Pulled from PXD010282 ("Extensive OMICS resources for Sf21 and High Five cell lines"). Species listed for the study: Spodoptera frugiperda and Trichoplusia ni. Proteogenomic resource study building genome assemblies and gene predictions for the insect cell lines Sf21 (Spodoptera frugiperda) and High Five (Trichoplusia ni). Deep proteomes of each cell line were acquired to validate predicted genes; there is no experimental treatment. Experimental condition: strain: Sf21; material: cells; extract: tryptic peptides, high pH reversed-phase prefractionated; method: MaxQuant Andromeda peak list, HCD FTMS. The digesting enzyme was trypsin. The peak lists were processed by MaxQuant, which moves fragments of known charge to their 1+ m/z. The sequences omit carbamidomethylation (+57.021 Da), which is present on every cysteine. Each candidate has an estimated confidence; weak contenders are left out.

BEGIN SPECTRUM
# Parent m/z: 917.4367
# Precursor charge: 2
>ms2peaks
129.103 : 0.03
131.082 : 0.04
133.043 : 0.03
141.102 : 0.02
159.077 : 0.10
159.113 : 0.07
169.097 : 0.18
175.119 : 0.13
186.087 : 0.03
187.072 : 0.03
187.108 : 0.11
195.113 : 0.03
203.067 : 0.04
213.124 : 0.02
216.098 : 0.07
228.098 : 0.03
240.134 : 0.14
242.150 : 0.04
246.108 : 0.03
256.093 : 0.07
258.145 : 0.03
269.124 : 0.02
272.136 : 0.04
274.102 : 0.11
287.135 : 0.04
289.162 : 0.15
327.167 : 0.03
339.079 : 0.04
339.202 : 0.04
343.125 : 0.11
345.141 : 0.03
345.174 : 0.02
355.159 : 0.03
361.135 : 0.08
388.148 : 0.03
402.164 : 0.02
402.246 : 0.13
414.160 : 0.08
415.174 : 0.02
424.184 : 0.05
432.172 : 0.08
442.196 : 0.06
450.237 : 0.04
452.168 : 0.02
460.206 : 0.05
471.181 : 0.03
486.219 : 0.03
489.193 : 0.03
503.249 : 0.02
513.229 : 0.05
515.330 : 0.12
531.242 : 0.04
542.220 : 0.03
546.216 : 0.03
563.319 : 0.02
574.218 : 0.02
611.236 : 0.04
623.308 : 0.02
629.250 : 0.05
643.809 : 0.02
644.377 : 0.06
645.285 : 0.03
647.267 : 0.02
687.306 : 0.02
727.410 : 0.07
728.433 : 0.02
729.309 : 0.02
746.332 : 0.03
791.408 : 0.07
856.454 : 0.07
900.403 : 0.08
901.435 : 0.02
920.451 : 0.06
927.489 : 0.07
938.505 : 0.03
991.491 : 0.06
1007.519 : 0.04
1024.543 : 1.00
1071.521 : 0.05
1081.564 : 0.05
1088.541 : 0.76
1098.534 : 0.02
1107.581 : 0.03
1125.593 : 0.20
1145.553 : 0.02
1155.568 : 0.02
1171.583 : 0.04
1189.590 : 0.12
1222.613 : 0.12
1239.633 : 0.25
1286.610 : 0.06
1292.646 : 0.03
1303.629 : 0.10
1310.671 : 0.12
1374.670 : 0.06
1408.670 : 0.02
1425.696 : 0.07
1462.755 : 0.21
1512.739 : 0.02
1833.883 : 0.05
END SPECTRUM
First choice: VSASDANTPAEM[Oxidation]ELLNR (confidence 0.99)
Modified residues: oxidation on M12; Share of listed intensity explained: 72%; Bond coverage: 15 of 16; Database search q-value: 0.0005; Observed mass: 1832.859 Da
Assigned peaks: 1024.543 = y9-CH4SO; 1088.541 = y9; 1239.633 = y11-CH4SO; 1125.593 = y10-CH4SO; 169.097 = b2-H2O; 289.162 = y2; 240.134 = b3-H2O; 175.119 = y1; 402.246 = y3; 1189.590 = y10; 515.330 = y4; 1310.671 = y12-CH4SO; 274.102 = int(ASD); 187.108 = b2; 1303.629 = y11; 361.135 = int(SASD); 791.408 = y6; 256.093 = int(ASD-H2O); 159.113 = a2; 1425.696 = y13-CH4SO; 927.489 = y8-CH4SO; 856.454 = y7-CH4SO; 727.410 = y6-CH4SO; 1374.670 = y12; 1286.610 = y11-NH3; 644.377 = y5; 442.196 = b5-H2O; 991.491 = y8; 920.451 = y7; 513.229 = b6-H2O; 1071.521 = y9-NH3; 460.206 = b5; 287.135 = int(ANT); 1171.583 = y10-H2O; 531.242 = b6; 272.136 = y2-NH3; 246.108 = int(SAS); 345.141 = int(ASDA); 228.098 = int(SAS-H2O); 388.148 = int(SDAN); 327.167 = b4-H2O; 258.145 = b3; 746.332 = b8; 645.285 = b7; 269.124 = int(ANT-H2O); 345.174 = b4; 503.249 = a6; 643.809 = y11-NH3^2; 1512.739 = y14-CH4SO; 729.309 = b8-NH3; 574.218 = int(PAEM[Oxidation]E); 402.164 = int(DANT); 687.306 = int(PAEM[Oxidation]EL)